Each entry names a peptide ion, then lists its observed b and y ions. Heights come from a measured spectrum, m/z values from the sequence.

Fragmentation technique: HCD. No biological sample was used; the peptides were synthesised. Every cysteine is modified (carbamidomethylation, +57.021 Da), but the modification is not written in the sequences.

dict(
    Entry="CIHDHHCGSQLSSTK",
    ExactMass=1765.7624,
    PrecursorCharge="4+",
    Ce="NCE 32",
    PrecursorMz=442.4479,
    ions=[(422.225, 100, "y4"), (552.709, 40, "b9^2"), (335.193, 38, "y3"), (616.738, 37, "b10^2"), (248.160, 29, "y2"), (147.113, 27, "y1"), (509.193, 26, "b8^2"), (535.309, 21, "y5"), (526.208, 13, "b4"), (663.267, 12, "b5"), (480.682, 12, "b7^2"), (800.326, 12, "b6"), (404.214, 11, "y8^2"), (411.181, 9, "b3"), (400.666, 7, "b6^2"), (274.122, 6, "b2"), (211.616, 5, "y4^2"), (368.808, 5, "b9^3"), (339.797, 4, "b8^3"), (673.280, 2, "b11^2"), (263.608, 1, "b4^2"), (268.158, 1, "y5^2")]
)

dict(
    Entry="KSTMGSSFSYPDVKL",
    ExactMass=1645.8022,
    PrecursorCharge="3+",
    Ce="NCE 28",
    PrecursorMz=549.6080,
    ions=[(571.345, 100, "y5"), (286.176, 46, "y5^2"), (913.408, 26, "b9"), (679.308, 25, "b7"), (821.440, 21, "y7"), (734.408, 16, "y6"), (359.265, 15, "y3"), (260.197, 14, "y2"), (826.376, 13, "b8"), (367.708, 10, "y6^2"), (132.102, 7, "y1"), (1076.472, 7, "b10"), (457.208, 6, "b9^2"), (474.292, 6, "y4"), (592.276, 5, "b6"), (968.509, 4, "y8"), (505.244, 3, "b5"), (1387.620, 1, "b13")]
)

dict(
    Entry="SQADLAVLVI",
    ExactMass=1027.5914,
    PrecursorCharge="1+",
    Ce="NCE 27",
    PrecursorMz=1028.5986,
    ions=[(685.352, 100, "b7"), (586.283, 94, "b6"), (897.504, 78, "b9"), (798.436, 63, "b8"), (402.162, 38, "b4")]
)

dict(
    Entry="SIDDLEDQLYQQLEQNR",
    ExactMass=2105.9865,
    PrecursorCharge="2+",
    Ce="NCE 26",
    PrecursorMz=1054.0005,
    ions=[(1078.528, 100, "y8"), (915.464, 77, "y7"), (546.263, 69, "y4"), (787.406, 54, "y6"), (659.347, 44, "y5"), (417.220, 44, "y3"), (1191.612, 38, "y9"), (1029.474, 35, "b9"), (1434.697, 31, "y11"), (289.162, 28, "y2"), (1319.670, 19, "y10"), (1563.740, 18, "y12"), (431.177, 17, "b4"), (544.261, 15, "b5"), (673.304, 14, "b6"), (175.119, 13, "y1"), (1448.654, 10, "b12"), (1561.738, 9, "b13"), (788.331, 9, "b7"), (660.339, 8, "y10^2"), (201.123, 7, "b2"), (316.150, 6, "b3"), (953.943, 5, "y15^2"), (838.916, 4, "y13^2"), (1690.781, 4, "b14"), (896.429, 3, "y14^2"), (1676.824, 1, "y13"), (1818.839, 1, "b15")]
)

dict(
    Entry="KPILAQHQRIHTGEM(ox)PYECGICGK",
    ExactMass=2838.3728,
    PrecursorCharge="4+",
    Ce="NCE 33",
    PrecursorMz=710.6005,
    ions=[(586.314, 100, "b15^3"), (1083.460, 97, "y9"), (823.344, 96, "y7"), (364.165, 93, "y3"), (878.967, 82, "b15^2"), (694.301, 75, "y6"), (537.302, 69, "b14^3"), (805.450, 67, "b14^2"), (542.234, 53, "y9^2"), (534.270, 40, "y5"), (204.134, 36, "y2"), (986.407, 32, "y8"), (904.433, 27, "y23^3"), (661.894, 20, "b11^2"), (226.155, 13, "b2"), (339.239, 10, "b3"), (147.113, 10, "y1"), (477.249, 9, "y4"), (740.928, 8, "b13^2"), (872.082, 8, "y22^3"), (452.323, 8, "b4"), (898.430, 7, "b23^3"), (716.034, 6, "b18^3"), (347.654, 6, "y6^2"), (615.751, 6, "y10^2"), (834.388, 5, "y21^3"), (618.665, 5, "b16^3"), (712.418, 5, "b12^2"), (458.772, 5, "b8^2")]
)

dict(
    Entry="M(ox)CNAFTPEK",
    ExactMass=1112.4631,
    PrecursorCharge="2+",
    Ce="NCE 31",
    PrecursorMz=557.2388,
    ions=[(373.208, 100, "y3"), (806.404, 33, "y7"), (147.113, 31, "y1"), (474.256, 31, "y4"), (308.073, 27, "b2"), (692.361, 27, "y6"), (621.324, 21, "y5"), (493.153, 18, "b4"), (966.435, 13, "y8"), (422.116, 10, "b3"), (276.155, 8, "y2"), (640.222, 5, "b5"), (741.269, 4, "b6"), (483.721, 3, "y8^2"), (311.166, 2, "y5^2")]
)

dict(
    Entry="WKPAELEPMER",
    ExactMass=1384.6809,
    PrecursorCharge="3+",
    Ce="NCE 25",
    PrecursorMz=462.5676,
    ions=[(532.255, 100, "y4"), (266.631, 46, "y4^2"), (612.314, 12, "b5"), (725.398, 10, "b6"), (175.119, 10, "y1"), (661.297, 9, "y5"), (435.202, 9, "y3"), (363.203, 6, "b6^2"), (427.724, 5, "b7^2"), (854.441, 5, "b7"), (304.162, 4, "y2"), (600.308, 4, "y10^2"), (536.261, 3, "y9^2"), (315.182, 2, "b2"), (774.381, 2, "y6"), (306.661, 2, "b5^2"), (483.271, 1, "b4"), (412.234, 1, "b3"), (903.424, 1, "y7")]
)

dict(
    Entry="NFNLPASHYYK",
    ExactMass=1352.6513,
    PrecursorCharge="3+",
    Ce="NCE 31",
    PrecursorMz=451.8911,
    ions=[(433.214, 100, "y7^2"), (865.420, 71, "y7"), (262.119, 27, "b2"), (768.367, 26, "y6"), (697.330, 21, "y5"), (473.239, 15, "y3"), (384.687, 13, "y6^2"), (147.113, 11, "y1"), (310.176, 10, "y2"), (489.756, 7, "y8^2"), (305.653, 6, "y4^2"), (376.162, 4, "b3"), (349.169, 4, "y5^2"), (978.504, 2, "y8"), (489.246, 1, "b4"), (620.311, 1, "y10^2"), (546.777, 1, "y9^2"), (604.280, 1, "b10^2")]
)

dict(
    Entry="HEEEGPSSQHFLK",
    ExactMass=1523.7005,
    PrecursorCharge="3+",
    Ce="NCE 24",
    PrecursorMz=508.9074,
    ions=[(582.215, 100, "b5"), (689.805, 90, "b12^2"), (500.764, 84, "y9^2"), (472.253, 66, "y8^2"), (147.113, 66, "y1"), (633.263, 53, "b11^2"), (694.328, 43, "y12^2"), (267.109, 38, "b2"), (846.447, 34, "y7"), (544.324, 32, "y4"), (629.807, 32, "y11^2"), (559.729, 31, "b10^2"), (380.211, 31, "y6^2"), (407.265, 29, "y3"), (759.415, 28, "y6"), (525.194, 28, "b4"), (672.383, 20, "y5"), (383.654, 20, "b7^2"), (565.285, 20, "y10^2"), (260.197, 18, "y2"), (766.300, 13, "b7"), (396.151, 12, "b3"), (340.138, 9, "b6^2"), (272.666, 9, "y4^2")]
)

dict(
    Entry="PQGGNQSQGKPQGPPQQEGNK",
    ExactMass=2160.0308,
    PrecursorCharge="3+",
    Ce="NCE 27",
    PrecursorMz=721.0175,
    ions=[(968.467, 100, "y19^2"), (226.119, 49, "b2"), (590.291, 44, "y11^2"), (1179.575, 26, "y11"), (982.470, 18, "b10"), (954.464, 15, "y9"), (790.395, 14, "y15^2"), (1032.496, 11, "y20^2"), (582.263, 9, "b6"), (318.177, 9, "y3"), (854.424, 8, "y16^2"), (897.442, 8, "y8"), (857.916, 8, "b17^2"), (682.849, 8, "y13^2"), (939.956, 7, "y18^2"), (922.438, 7, "b18^2"), (283.140, 6, "b3"), (797.354, 6, "b8"), (632.805, 6, "b13^2"), (147.113, 5, "y1"), (911.446, 5, "y17^2"), (447.220, 4, "y4"), (540.265, 4, "b11^2"), (449.225, 4, "y8^2"), (340.162, 4, "b4")]
)